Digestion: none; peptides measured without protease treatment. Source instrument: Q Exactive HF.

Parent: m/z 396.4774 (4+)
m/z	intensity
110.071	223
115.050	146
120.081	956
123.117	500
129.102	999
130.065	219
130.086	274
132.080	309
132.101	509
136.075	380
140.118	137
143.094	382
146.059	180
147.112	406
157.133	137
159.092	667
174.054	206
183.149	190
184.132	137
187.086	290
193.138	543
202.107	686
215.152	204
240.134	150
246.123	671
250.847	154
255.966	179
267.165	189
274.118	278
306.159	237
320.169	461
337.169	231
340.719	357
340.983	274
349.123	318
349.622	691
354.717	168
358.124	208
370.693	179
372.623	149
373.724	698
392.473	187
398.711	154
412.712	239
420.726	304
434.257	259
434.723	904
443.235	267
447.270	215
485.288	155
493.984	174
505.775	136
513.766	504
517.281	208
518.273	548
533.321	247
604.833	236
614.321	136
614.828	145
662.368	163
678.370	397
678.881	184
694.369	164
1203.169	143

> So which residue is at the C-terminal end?
Lysine [K].

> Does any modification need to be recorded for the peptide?
No, none.

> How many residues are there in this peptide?
12 residues in total.

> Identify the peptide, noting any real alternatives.
KVFNRYLEVMRK
How sure: 0.99

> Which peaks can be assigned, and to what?
147.112  y(1)
434.257  y(3)
533.321  y(4)
267.165  y(4)^2+
662.368  y(5)
604.833  y(9)^2+
678.370  y(10)^2+
129.102  y(1)-H2O
130.086  y(1)-NH3
517.281  b(8)-NH3^2+
120.081  Imm-F
136.075  Imm-Y

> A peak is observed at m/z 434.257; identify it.
The identity of the m/z 434.257 peak is y(3): the last 3 residues (MRK), charge 1+.

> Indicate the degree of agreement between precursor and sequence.
m/z (calc) = 396.4776; error = -0.5 ppm.

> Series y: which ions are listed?
y1, y3, y4, y5, y9 and y10.